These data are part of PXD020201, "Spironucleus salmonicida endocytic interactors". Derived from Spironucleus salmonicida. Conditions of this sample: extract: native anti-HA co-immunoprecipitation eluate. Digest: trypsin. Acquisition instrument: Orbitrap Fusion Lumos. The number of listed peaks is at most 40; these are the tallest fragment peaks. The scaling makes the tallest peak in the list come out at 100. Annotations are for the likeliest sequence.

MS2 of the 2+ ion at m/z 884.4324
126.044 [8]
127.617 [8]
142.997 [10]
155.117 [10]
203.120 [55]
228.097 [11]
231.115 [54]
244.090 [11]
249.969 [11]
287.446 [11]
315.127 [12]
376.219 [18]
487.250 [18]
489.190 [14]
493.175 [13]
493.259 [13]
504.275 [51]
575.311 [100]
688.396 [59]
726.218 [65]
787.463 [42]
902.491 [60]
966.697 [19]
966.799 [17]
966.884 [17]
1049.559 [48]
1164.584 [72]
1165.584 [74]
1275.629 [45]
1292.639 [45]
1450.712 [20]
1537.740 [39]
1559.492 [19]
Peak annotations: 376.219 is y3 +QTK | 504.275 is y4 +Q | 575.311 is y5 +A | 688.396 is y6 +L | 787.463 is y7 +V | 902.491 is y8 +D | 1049.559 is y9 +F | 1164.584 is y10 +D | 1292.639 is y11 +Q | 1450.712 is y13 +SA | 1537.740 is y14 +S | 231.115 is b2 +VM | 487.250 is y4-NH3 | 203.120 is a2 | 244.090 is internal-QD | 315.127 is internal-AQD | 1165.584 is y10 13C
Candidate sequences:
#1 VMSSAQDFDVLAQQTK	0.99
Mods: none; Mass error: -0.4 ppm; Residues the ladder does not order: V1-M2, S4-A5, Q14-K16